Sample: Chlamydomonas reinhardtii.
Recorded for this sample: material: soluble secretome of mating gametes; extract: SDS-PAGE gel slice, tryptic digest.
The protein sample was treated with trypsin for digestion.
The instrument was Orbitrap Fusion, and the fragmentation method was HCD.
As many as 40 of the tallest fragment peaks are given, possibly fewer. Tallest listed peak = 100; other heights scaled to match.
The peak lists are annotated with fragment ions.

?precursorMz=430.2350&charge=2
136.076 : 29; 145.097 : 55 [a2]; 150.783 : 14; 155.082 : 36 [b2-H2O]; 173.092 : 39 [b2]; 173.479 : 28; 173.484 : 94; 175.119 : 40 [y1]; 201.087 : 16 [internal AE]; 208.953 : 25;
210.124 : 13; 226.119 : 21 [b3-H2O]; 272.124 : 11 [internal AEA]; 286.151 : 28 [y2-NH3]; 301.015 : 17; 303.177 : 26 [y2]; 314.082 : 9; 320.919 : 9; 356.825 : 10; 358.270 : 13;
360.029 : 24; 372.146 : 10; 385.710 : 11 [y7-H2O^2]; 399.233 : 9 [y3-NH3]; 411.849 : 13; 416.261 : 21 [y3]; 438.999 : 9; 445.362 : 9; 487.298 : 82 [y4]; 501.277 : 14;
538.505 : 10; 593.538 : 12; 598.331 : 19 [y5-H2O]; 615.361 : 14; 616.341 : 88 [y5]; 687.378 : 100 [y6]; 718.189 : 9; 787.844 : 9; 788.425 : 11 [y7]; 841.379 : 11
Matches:
- ATAEAIQR [firm]
Mods: none; Explained intensity: 60%; Cleavages seen: 7 of 7; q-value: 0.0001; Protein: Uncharacterized protein (CHLRE_17g739550v5, A8IR01); Location: 108-115; Observed mass: 858.455 Da; Stretches of unproven order: none